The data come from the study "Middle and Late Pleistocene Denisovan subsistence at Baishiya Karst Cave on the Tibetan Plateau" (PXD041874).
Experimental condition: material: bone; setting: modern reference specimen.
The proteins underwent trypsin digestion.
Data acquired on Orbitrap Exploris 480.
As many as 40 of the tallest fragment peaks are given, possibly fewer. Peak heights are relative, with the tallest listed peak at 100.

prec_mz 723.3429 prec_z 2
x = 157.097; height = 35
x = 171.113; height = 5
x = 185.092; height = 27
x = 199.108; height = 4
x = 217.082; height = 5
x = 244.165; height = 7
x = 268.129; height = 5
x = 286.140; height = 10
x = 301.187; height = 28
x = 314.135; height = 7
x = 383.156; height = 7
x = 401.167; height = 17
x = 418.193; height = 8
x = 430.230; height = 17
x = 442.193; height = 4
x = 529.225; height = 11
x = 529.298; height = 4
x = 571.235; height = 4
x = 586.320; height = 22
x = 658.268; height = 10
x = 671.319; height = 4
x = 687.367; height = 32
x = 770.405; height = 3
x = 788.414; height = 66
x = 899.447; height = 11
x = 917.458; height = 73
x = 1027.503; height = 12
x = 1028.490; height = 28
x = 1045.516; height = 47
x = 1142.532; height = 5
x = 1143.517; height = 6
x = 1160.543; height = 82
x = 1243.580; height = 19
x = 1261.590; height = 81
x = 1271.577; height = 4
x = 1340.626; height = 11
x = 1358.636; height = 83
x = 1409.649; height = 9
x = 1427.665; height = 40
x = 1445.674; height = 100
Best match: SPTDQETTGVEGPK
How sure: 0.99
Modified residues: none; Formula: C59H96N16O26; Monoisotopic mass: 1444.6682 Da; Error: +2.1 ppm; Matched intensity: 94%; Cleavages seen: 12 of 13; From protein: Collagen type I alpha 1 chain (COL1A1, A0A8C6G482); Location: 101-114; Neutral mass: 1444.671 Da; Order taken from the database: P13-K14
Peaks accounted for:
  157.10 a2+
  171.11 internal PT-CO
  185.09 b2+
  199.11 internal PT
  217.08 internal TD
  244.17 y2+
  268.13 b3-H2O+
  286.14 b3+
  301.19 y3+
  314.14 internal PTD
  383.16 b4-H2O+
  401.17 b4+
  430.23 y4+
  442.19 internal PTDQ
  529.23 b5+
  529.30 y5+
  571.24 internal PTDQE
  586.32 y6+
  658.27 b6+
  671.32 y13-NH3++
  687.37 y7+
  770.41 y8-H2O+
  788.41 y8+
  899.45 y9-H2O+
  917.46 y9+
  1027.50 y10-H2O+
  1028.49 y10-NH3+
  1045.52 y10+
  1142.53 y11-H2O+
  1143.52 y11-NH3+
  1160.54 y11+
  1243.58 y12-H2O+
  1261.59 y12+
  1340.63 y13-H2O+
  1358.64 y13+
  1445.67 p+